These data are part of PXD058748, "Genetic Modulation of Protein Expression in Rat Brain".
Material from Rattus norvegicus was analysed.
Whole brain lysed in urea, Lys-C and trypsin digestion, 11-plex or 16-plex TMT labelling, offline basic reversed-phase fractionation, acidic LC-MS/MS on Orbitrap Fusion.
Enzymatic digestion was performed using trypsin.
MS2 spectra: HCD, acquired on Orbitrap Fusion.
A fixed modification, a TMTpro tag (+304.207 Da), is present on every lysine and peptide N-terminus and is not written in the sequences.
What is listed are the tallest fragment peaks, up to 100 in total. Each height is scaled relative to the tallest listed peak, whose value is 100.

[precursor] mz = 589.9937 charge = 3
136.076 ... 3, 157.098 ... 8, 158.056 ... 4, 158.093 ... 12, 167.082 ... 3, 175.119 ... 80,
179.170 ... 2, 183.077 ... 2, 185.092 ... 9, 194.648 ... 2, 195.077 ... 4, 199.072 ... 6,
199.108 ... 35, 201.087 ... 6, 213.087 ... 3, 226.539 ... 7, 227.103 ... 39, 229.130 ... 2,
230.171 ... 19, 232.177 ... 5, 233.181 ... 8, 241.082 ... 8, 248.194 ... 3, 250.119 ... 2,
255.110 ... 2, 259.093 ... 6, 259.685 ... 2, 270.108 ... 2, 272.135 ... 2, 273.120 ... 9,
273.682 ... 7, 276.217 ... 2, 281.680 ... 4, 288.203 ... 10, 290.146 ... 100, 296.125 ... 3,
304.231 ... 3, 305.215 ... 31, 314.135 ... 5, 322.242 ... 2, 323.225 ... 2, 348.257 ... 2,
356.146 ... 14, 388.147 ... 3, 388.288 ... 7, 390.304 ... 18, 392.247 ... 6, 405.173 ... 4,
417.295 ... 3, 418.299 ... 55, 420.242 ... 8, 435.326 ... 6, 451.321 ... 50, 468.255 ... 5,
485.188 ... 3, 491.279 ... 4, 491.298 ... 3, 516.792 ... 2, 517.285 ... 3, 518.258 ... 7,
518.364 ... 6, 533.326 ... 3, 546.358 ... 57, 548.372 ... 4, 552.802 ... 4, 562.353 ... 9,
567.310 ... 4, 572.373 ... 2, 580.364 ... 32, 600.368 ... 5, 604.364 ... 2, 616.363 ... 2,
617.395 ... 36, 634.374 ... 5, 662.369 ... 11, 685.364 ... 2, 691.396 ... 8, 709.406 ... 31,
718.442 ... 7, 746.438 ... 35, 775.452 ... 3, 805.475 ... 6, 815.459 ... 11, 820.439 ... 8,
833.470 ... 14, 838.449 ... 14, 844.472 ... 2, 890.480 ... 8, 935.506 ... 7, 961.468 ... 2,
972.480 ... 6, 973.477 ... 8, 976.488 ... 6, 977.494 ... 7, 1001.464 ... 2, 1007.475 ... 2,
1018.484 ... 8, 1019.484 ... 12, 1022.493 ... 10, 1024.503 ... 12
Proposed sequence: LQAESPEEEK [99%]
Modifications: only the fixed ones; Molecular formula: C64[13C]14H128N14[15N]4O27; Precursor error: +2.6 ppm; Explained intensity: 44%; Bonds covered: 9 of 9; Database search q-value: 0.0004; Protein: Kinesin-like protein KIF21B (Kif21b, F1M5N7); Protein's organism: Rattus norvegicus; Measured neutral mass: 1766.959 Da; Residues the ladder does not order: none
Peak assignments: 281.680: y2-H2O++, 296.125: int ESP-H2O, 305.215: intact tag, 314.135: int ESP, 356.146: int PEE, 390.304: a1+, 418.299: b1+, 451.321: y1+, 468.255: y5++, 485.188: int PEEE, 518.364: a2+, 546.358: b2+, 562.353: y2-H2O+, 580.364: y2+, 600.368: b3-NH3+, 617.395: b3+, 691.396: y3-H2O+, 709.406: y3+, 718.442: a4+, 746.438: b4+, 805.475: a5+, 815.459: b5-H2O+, 820.439: y4-H2O+, 833.470: b5+, 838.449: y4+, 935.506: y5+